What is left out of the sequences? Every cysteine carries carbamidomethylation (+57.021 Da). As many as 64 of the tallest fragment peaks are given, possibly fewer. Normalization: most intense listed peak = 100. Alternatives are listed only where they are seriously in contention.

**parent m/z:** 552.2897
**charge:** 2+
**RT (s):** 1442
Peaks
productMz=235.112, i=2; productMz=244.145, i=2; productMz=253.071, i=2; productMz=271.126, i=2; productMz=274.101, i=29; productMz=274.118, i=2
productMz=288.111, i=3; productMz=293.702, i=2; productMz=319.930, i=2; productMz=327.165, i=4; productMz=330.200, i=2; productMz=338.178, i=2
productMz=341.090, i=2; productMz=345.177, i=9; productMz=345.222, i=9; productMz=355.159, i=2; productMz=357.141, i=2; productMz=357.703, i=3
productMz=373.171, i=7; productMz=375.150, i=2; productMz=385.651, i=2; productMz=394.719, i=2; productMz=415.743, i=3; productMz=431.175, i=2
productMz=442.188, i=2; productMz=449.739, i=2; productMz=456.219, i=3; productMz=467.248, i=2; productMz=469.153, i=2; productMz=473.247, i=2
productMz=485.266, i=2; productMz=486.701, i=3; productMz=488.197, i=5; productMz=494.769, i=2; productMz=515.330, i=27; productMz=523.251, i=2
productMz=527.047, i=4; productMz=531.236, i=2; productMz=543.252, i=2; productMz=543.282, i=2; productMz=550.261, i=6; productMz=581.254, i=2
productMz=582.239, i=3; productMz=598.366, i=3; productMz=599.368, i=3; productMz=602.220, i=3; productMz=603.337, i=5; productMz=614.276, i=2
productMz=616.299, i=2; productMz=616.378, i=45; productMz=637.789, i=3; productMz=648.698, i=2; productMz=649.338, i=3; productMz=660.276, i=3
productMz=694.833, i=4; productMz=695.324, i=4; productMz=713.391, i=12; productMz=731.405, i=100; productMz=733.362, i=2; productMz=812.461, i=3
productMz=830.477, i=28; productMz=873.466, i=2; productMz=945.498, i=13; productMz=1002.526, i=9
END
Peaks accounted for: [(345.222, "y3 +IGR"), (515.330, "y5 +GL"), (616.378, "y6 +T"), (731.405, "y7 +D"), (830.477, "y8 +V"), (415.743, "y8^2"), (945.498, "y9 +D"), (473.247, "y9^2"), (1002.526, "y10 +G"), (274.101, "b3 +TGD"), (373.171, "b4 +V"), (488.197, "b5 +D"), (598.366, "y6-H2O"), (713.391, "y7-H2O"), (812.461, "y8-H2O"), (355.159, "b4-H2O"), (345.177, "a4"), (543.282, "precursor-H2O^2"), (431.175, "DVDT internal")]
Proposed peptides:
  TGDVDTGLIGR (high)
PTMs: none
Molecular formula: C45H78N14O18
Calculated monoisotopic mass: 1102.5619 Da
Mass error: +2.7 ppm
Backbone bonds with an ion: 7 of 10
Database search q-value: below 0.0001
Protein match: Biotin carboxylase (BruAb1_0018, Q57FZ4)
Taxon: Brucella abortus
Measured neutral mass: 1102.565 Da
Residues the ladder does not order: G7-L8, I9-R11

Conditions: In terms of species, the sample is from Brucella abortus. Experimental condition: material: cell lysate; extract: Strep-tag affinity pull-down of MpcA (MagStrep XT beads). Proteins were subjected to digestion with trypsin. Tandem mass spectra were obtained on timsTOF Pro.